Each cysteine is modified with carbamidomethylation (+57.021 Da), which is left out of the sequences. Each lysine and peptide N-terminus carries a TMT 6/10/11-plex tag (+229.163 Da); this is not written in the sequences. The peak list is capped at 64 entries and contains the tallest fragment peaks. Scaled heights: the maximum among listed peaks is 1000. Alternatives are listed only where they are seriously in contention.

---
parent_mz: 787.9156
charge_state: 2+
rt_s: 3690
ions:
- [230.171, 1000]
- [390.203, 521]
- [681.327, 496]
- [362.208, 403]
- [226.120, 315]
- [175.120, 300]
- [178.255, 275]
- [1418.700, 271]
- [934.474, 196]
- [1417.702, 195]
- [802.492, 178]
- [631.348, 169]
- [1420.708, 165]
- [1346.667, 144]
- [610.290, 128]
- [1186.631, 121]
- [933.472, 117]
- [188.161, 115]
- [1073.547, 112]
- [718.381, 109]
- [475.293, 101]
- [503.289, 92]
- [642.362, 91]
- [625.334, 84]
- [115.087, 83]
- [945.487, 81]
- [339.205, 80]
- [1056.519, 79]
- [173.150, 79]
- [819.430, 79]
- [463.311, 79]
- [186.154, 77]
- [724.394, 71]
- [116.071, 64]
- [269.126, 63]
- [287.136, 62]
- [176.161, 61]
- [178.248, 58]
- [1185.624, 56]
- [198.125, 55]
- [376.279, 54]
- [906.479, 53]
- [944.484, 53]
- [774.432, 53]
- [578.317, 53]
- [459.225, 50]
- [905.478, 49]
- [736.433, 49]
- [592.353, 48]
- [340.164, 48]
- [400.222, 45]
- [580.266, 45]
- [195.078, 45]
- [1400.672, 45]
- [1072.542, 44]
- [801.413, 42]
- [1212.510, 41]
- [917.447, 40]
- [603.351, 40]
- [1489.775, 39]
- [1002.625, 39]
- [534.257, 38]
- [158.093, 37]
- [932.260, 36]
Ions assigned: intact tag = 230.171, b1 = 390.203, a1 = 362.208, y1 = 175.120, b3 = 631.348, b6 = 933.472, b4 = 718.381, a2 = 475.293, b2 = 503.289, y5 = 642.362, y5-NH3 = 625.334, int PQI = 339.205, b5 = 819.430, y2-NH3 = 287.136, y10 = 1185.624, a6 isotope = 906.479, y8 = 944.484, a6 = 905.478, int NPQ = 340.164, y3-NH3 = 400.222, y9 = 1072.542, b5-H2O = 801.413, a3 = 603.351, y1-NH3 = 158.093
Suggested sequence: CLQSTNPQIER (0.99)
Formula: C62[13C]4H112N19[15N]O22S
Precursor mass error: +5.2 ppm
Intensity explained: 46%
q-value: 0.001
Source protein: Transcriptional regulator, CdaR (Dhaf_1182, B8G125)
Protein positions: 178-188
Observed mass: 1573.817 Da

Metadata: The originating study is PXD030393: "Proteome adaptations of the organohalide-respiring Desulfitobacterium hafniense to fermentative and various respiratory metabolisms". The sample was obtained from Desulfitobacterium hafniense DCB-2. Conditions of this sample: strain: DCB-2; material: cells; extract: OFF-Gel peptide fraction; fraction: 07. Proteolysis was carried out with trypsin. Instrument = Orbitrap Fusion Lumos; fragmentation = HCD.